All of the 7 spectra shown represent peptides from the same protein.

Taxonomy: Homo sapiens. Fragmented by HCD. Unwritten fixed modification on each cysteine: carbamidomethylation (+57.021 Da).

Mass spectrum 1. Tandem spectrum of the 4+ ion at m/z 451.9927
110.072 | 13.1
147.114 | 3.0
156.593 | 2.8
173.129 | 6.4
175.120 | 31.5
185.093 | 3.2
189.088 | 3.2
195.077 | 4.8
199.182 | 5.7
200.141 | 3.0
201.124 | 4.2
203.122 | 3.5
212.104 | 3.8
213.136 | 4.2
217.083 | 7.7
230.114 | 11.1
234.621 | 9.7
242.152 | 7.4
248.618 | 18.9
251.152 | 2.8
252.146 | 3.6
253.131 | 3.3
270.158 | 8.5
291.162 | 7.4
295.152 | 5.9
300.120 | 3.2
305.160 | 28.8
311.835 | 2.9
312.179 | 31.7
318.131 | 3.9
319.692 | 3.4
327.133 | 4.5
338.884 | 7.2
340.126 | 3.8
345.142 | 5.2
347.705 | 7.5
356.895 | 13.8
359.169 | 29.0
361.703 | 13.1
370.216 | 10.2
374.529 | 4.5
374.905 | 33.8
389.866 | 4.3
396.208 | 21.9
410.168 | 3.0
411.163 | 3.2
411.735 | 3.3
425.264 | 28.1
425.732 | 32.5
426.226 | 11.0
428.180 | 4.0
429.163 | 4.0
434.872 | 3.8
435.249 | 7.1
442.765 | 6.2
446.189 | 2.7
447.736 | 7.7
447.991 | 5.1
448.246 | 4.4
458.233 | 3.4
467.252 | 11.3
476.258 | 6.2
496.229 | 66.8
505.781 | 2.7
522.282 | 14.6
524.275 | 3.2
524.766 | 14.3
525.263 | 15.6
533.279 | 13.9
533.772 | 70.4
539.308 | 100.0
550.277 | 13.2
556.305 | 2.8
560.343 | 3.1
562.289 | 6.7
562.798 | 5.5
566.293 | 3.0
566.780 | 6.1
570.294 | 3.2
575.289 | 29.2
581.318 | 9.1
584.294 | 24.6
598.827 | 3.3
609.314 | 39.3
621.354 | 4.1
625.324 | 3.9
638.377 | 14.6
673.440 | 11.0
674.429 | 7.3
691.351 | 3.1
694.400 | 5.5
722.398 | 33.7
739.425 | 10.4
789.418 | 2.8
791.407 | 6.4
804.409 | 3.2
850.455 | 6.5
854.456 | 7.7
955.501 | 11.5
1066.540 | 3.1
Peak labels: 175.12 is y1 +R, 312.18 is y2 +H, 156.59 is y2^2, 425.26 is y3 +L, 213.14 is y3^2, 539.31 is y4 +N, 270.16 is y4^2, 638.38 is y5 +V, 319.69 is y5^2, 739.43 is y6 +T, 370.22 is y6^2, 854.46 is y7 +D, 955.50 is y8 +T, 598.83 is y10^2 +IQ, 359.17 is b3 +RSD, 496.23 is b4 +H, 248.62 is b4^2, 609.31 is b5 +L, 305.16 is b5^2, 722.40 is b6 +I, 361.70 is b6^2, 850.46 is b7 +Q, 425.73 is b7^2, 476.26 is b8^2 +T, 1066.54 is b9 +D, 533.77 is b9^2, 584.29 is b10^2 +T, 389.87 is b10^3, 295.15 is y2-17, 522.28 is y4-17, 621.35 is y5-17, 533.28 is y9-18^2, 467.25 is b8-18^2, 524.77 is b9-18^2, 575.29 is b10-18^2, 581.32 is a5, 694.40 is a6, 447.74 is parent-17^4, 173.13 is TV-28 internal, 189.09 is TD-28 internal, 201.12 is TV internal, 212.10 is QT-18 internal, 217.08 is TD internal, 230.11 is QT internal, 242.15 is IQ internal, 251.15 is HL internal, 300.12 is TDT-18 internal, 318.13 is TDT internal, 327.13 is QTD-18 internal, 340.13 is SDH internal, 345.14 is QTD internal, 446.19 is QTDT internal, 110.07 is immonium H, 447.99 is parent-17^4 13C, 448.25 is parent-17^4 13C2, 525.26 is b9-18^2 13C
Top candidate: RSDHLIQTDTVNLHR
Probability correct: 99%

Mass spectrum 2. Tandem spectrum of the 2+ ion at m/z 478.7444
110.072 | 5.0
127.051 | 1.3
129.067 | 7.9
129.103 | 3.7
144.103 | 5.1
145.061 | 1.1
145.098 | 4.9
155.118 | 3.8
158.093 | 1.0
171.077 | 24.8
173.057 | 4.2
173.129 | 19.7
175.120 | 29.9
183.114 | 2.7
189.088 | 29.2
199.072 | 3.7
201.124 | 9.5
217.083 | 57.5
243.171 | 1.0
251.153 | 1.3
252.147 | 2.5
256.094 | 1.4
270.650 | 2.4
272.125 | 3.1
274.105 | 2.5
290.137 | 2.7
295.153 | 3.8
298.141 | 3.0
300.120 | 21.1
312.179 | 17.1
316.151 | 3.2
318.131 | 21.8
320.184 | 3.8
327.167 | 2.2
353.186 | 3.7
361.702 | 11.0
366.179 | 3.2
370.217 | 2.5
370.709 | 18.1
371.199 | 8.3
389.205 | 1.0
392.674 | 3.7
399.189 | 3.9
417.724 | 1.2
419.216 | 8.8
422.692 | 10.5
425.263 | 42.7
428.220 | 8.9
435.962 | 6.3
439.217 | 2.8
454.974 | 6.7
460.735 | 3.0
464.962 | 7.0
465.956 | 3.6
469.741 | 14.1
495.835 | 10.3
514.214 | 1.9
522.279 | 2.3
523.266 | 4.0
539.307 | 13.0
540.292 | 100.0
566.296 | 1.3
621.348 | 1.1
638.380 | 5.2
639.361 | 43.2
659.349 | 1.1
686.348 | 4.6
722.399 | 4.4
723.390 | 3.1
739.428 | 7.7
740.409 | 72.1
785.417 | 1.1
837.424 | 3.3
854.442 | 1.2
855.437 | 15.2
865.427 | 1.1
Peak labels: 175.12 is y1 +R, 312.18 is y2 +H, 425.26 is y3 +L, 540.29 is y4 +N[Deamidated], 270.65 is y4^2, 639.36 is y5 +V, 320.18 is y5^2, 740.41 is y6 +T, 370.71 is y6^2, 855.44 is y7 +D, 428.22 is y7^2, 217.08 is b2 +TD, 318.13 is b3 +T, 158.09 is y1-17, 295.15 is y2-17, 522.28 is y4-18, 523.27 is y4-17, 722.40 is y6-18, 361.70 is y6-18^2, 837.42 is y7-18, 419.22 is y7-18^2, 199.07 is b2-18, 300.12 is b3-18, 399.19 is b4-18, 514.21 is b5-18, 189.09 is a2, 290.14 is a3, 469.74 is parent-18^2, 173.13 is TV-28 internal, 183.11 is TV-18 internal, 201.12 is TV internal, 251.15 is LH internal, 298.14 is DTV-18 internal, 316.15 is DTV internal, 366.18 is N[Deamidated]LH internal, 110.07 is immonium H
Top candidate: TDTVN[Deamidated]LHR
Probability correct: 99%

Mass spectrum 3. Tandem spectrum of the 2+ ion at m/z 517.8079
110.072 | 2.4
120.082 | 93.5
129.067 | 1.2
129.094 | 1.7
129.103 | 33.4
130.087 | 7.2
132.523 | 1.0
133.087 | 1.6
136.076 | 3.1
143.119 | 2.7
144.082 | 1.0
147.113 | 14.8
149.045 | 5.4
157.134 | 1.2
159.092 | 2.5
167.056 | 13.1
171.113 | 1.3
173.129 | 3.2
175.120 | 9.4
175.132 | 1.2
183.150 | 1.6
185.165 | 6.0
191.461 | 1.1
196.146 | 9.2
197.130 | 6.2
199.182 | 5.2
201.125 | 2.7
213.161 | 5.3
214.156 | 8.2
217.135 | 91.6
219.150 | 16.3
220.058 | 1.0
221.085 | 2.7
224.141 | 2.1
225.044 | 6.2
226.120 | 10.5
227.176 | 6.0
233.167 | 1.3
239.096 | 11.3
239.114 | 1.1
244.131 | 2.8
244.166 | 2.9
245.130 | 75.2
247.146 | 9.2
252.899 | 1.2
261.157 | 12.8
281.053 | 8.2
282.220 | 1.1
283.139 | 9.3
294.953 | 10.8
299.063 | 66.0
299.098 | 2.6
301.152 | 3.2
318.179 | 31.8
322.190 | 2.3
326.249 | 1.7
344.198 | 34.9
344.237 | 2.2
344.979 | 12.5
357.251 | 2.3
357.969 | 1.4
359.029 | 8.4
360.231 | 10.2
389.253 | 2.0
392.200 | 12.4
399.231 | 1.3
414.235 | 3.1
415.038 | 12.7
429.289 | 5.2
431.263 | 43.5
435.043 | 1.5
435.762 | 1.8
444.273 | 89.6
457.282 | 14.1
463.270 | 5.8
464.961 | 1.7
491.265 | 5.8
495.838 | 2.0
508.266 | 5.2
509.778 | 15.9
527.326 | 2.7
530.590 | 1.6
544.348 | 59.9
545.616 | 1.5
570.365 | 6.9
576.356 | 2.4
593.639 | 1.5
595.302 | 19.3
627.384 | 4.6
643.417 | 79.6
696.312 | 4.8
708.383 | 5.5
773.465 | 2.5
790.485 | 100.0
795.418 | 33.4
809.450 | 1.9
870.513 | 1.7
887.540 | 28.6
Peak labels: 147.11 is y1 +K, 261.16 is y2 +N, 318.18 is y3 +G, 431.26 is y4 +L, 544.35 is y5 +I, 643.42 is y6 +V, 790.49 is y7 +F, 887.54 is y8 +P, 444.27 is y8^2, 245.13 is b2 +FP, 392.20 is b3 +F, 491.27 is b4 +V, 129.10 is y1-18, 130.09 is y1-17, 244.13 is y2-17, 301.15 is y3-17, 414.24 is y4-17, 527.33 is y5-17, 773.47 is y7-17, 870.51 is y8-17, 435.76 is y8-17^2, 217.14 is a2, 463.27 is a4, 143.12 is LG-28 internal, 171.11 is LG internal, 185.17 is VI-28 internal, 199.18 is IL-28 internal, 213.16 is VI internal, 219.15 is FV-28 internal, 227.18 is IL internal, 247.15 is FV internal, 344.20 is PFV internal, 360.23 is FVI internal, 457.28 is PFVI internal, 570.37 is PFVIL internal, 120.08 is immonium F
Top candidate: FPFVILGNK
Probability correct: 99%

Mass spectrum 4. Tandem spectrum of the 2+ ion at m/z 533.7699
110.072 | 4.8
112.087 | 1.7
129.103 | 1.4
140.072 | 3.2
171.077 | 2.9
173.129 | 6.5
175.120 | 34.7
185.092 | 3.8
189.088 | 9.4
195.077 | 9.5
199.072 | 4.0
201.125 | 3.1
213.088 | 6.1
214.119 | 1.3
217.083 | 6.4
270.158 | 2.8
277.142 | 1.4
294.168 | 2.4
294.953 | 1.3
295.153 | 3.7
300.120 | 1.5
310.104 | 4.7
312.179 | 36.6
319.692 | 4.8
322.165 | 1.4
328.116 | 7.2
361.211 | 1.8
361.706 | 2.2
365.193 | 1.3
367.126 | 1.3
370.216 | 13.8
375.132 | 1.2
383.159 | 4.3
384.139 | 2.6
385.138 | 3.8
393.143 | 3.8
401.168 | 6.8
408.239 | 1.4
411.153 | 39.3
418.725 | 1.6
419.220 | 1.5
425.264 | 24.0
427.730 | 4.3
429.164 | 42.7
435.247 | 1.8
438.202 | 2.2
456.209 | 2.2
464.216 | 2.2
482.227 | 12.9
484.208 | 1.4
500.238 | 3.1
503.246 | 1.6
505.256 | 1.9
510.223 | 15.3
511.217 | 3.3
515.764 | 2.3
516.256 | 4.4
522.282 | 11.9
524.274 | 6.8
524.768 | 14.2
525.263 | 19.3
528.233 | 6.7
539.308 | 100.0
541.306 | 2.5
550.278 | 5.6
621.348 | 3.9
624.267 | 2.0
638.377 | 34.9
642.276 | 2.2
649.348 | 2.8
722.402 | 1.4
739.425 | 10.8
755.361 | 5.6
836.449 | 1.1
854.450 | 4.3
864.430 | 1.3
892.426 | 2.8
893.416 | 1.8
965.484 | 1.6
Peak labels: 175.12 is y1 +R, 312.18 is y2 +H, 425.26 is y3 +L, 539.31 is y4 +N, 270.16 is y4^2, 638.38 is y5 +V, 319.69 is y5^2, 739.43 is y6 +T, 370.22 is y6^2, 854.45 is y7 +D, 427.73 is y7^2, 213.09 is b2 +[Gln->pyro-Glu]-QT, 328.12 is b3 +D, 429.16 is b4 +T, 528.23 is b5 +V, 642.28 is b6 +N, 755.36 is b7 +L, 892.43 is b8 +H, 294.17 is y2-18, 295.15 is y2-17, 408.24 is y3-17, 522.28 is y4-17, 621.35 is y5-17, 722.40 is y6-17, 361.21 is y6-18^2, 361.71 is y6-17^2, 836.45 is y7-18, 418.73 is y7-18^2, 419.22 is y7-17^2, 195.08 is b2-18, 310.10 is b3-18, 411.15 is b4-18, 510.22 is b5-18, 624.27 is b6-18, 438.20 is b8-17^2, 185.09 is a2, 300.12 is a3, 401.17 is a4, 500.24 is a5, 864.43 is a8, 524.77 is parent-18^2, 173.13 is TV-28 internal, 189.09 is TD-28 internal, 199.07 is TD-18 internal, 201.13 is TV internal, 214.12 is VN internal, 217.08 is TD internal, 365.19 is NLH internal, 110.07 is immonium H, 112.09 is immonium R-17
Top candidate: [Gln->pyro-Glu]-QTDTVNLHR
Probability correct: 99%

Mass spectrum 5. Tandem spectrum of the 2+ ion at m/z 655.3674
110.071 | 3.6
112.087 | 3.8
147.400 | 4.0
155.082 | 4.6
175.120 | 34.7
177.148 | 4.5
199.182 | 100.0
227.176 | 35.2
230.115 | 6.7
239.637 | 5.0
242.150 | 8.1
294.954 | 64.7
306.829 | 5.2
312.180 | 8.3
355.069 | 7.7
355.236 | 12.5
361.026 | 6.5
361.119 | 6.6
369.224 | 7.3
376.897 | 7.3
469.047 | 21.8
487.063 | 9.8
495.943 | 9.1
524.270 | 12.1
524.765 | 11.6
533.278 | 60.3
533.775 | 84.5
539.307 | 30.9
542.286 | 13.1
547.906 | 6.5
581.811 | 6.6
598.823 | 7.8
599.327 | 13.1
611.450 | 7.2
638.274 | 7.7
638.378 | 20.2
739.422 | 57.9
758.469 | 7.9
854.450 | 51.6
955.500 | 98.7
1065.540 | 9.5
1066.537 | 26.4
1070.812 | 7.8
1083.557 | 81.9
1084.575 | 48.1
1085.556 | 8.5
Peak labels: 175.12 is y1 +R, 312.18 is y2 +H, 539.31 is y4 +NL, 638.38 is y5 +V, 739.42 is y6 +T, 854.45 is y7 +D, 955.50 is y8 +T, 1083.56 is y9 +Q, 542.29 is y9^2, 598.82 is y10^2 +I, 227.18 is b2 +LI, 355.24 is b3 +Q, 1065.54 is y9-18, 1066.54 is y9-17, 533.28 is y9-18^2, 533.78 is y9-17^2, 199.18 is a2, 230.12 is QT internal, 242.15 is IQ internal, 110.07 is immonium H, 112.09 is immonium R-17
Top candidate: LIQTDTVNLHR
Probability correct: 99%

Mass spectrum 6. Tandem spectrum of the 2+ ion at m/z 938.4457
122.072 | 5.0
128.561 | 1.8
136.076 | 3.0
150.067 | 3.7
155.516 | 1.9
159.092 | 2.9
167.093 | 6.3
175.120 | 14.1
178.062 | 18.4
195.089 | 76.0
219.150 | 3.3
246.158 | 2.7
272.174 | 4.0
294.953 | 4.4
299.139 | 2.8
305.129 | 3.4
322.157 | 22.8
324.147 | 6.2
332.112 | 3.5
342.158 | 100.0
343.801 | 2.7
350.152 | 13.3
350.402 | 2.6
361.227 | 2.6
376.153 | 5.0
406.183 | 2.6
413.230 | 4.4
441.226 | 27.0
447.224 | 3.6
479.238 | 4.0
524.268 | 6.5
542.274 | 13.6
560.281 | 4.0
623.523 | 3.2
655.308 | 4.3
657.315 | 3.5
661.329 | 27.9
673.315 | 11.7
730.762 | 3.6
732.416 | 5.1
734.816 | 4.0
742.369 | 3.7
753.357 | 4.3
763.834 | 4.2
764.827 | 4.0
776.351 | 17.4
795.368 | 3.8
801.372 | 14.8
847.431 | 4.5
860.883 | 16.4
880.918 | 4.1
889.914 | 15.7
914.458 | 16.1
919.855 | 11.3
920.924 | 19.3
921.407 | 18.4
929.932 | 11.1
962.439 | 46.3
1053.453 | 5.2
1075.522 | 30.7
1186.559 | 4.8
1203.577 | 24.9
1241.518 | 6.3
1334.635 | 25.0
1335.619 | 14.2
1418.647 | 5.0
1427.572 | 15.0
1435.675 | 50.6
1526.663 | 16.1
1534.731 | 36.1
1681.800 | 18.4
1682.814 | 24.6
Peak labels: 175.12 is y1 +R, 560.28 is y5, 661.33 is y6 +T, 776.35 is y7 +D, 962.44 is y8 +W, 1075.52 is y9 +I, 1203.58 is y10 +Q, 1435.68 is y12 +TM, 1534.73 is y13 +V, 1681.80 is y14 +F, 195.09 is b2 +GH, 342.16 is b3 +F, 441.23 is b4 +V, 542.27 is b5 +T, 673.32 is b6 +M, 801.37 is b7 +Q, 914.46 is b8 +I, 1186.56 is y10-17, 1418.65 is y12-17, 324.15 is b3-18, 524.27 is b5-18, 655.31 is b6-18, 167.09 is a2, 413.23 is a4, 929.93 is parent-17^2, 479.24 is FVTM internal, 159.09 is immonium W, 1682.81 is y14 13C
Top candidate: GHFVTMQIWDTAGQER
Probability correct: 99%

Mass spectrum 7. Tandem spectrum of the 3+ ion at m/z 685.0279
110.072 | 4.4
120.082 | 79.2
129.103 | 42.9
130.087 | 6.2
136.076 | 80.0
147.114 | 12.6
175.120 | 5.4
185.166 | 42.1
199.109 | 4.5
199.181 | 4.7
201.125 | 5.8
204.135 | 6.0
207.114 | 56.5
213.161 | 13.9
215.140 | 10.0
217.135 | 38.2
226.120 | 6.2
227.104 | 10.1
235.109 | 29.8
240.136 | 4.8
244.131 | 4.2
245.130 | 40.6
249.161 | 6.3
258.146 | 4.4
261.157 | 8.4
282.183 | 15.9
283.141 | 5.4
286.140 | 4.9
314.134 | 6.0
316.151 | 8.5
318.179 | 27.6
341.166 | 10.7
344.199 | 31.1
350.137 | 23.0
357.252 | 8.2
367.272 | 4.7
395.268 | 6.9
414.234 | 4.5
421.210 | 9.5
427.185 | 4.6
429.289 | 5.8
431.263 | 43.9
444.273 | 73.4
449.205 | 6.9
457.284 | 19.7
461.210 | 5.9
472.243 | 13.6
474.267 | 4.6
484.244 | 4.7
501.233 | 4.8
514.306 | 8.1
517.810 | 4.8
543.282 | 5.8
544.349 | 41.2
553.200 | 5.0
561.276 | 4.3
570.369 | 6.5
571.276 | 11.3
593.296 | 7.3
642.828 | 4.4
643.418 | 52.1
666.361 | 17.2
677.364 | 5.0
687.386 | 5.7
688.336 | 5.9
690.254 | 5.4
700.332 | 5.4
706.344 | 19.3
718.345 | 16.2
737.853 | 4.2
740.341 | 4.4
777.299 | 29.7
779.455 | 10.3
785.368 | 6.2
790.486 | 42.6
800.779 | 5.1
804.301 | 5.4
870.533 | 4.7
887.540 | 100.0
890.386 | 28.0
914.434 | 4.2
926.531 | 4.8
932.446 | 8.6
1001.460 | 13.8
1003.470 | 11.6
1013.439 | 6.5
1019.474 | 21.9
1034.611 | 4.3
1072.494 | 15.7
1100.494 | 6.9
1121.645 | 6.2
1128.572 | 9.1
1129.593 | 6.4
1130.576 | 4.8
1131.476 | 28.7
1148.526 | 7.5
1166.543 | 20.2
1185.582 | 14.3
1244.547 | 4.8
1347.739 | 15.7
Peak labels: 147.11 is y1 +K, 261.16 is y2 +N, 318.18 is y3 +G, 431.26 is y4 +L, 544.35 is y5 +I, 643.42 is y6 +V, 790.49 is y7 +F, 887.54 is y8 +P, 444.27 is y8^2, 1034.61 is y9 +F, 517.81 is y9^2, 1121.65 is y10 +S, 1347.74 is y12 +PE, 235.11 is b2 +YA, 350.14 is b3 +D, 449.21 is b4 +V, 706.34 is b6 +KE, 932.45 is b8 +PE, 1019.47 is b9 +S, 1166.54 is b10 +F, 129.10 is y1-18, 130.09 is y1-17, 244.13 is y2-17, 414.23 is y4-17, 688.34 is b6-18, 914.43 is b8-18, 1001.46 is b9-18, 501.23 is b9-18^2, 1148.53 is b10-18, 207.11 is a2, 421.21 is a4, 185.17 is VI-28 internal, 199.11 is EP-28 internal, 213.16 is VI internal, 217.14 is FP-28 internal, 227.10 is EP internal, 240.14 is KE-18 internal, 245.13 is FP internal, 258.15 is KE internal, 286.14 is ADV internal, 314.13 is PES internal, 344.20 is PFV internal, 457.28 is PFVI internal, 472.24 is DVKE internal, 484.24 is KEPE internal, 570.37 is PFVIL internal, 120.08 is immonium F, 136.08 is immonium Y
Top candidate: YADVKEPESFPFVILGNK
Probability correct: 99%

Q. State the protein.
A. Ras-related protein Rab-9A (RAB9A, P51151).

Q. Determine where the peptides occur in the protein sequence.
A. GHFVTMQIWDTAGQER (53-68), YADVKEPESFPFVILGNK (108-125), FPFVILGNK (117-125), RSDHLIQTDTVNLHR (178-192), LIQTDTVNLHR (182-192), QTDTVNLHR (184-192), TDTVNLHR (185-192).

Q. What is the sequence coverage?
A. Sequence coverage is 24% (49 of 201 residues).